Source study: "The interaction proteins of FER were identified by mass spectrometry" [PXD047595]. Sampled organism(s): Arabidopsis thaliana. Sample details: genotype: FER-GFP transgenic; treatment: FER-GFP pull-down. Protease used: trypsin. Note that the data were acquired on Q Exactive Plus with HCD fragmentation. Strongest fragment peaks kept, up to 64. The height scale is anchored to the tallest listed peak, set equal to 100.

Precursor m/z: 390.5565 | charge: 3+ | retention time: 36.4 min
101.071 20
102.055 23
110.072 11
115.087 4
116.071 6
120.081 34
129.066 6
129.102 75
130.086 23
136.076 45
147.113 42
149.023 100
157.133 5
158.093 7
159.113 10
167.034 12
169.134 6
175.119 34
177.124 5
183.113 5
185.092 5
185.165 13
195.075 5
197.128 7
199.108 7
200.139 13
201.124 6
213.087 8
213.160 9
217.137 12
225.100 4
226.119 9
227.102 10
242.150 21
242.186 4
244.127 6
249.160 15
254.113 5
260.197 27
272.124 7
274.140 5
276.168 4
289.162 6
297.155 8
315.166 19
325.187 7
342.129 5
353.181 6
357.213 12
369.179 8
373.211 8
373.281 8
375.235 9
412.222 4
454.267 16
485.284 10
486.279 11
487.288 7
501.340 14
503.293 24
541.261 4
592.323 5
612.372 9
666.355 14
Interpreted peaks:
y(1) 147.113
y(2) 260.197
y(3) 373.281
y(5) 501.340
b(2) 200.139
b(3) 315.166
b(4) 412.222
b(5) 541.261
y(1)-H2O 129.102
y(1)-NH3 130.086
y(2)-H2O 242.186
y(6)-NH3 612.372
b(2)-NH3 183.113
b(3)-H2O 297.155
Imm-Q 101.071
Imm-E 102.055
Possible sequences:
  AKDPEQGALLK | very high
Mods: none
Formula: C51H88N14O17
Theoretical neutral mass: 1168.6452 Da
Mass error: +2.1 ppm
Explained intensity: 34%
Neutral mass: 1168.648 Da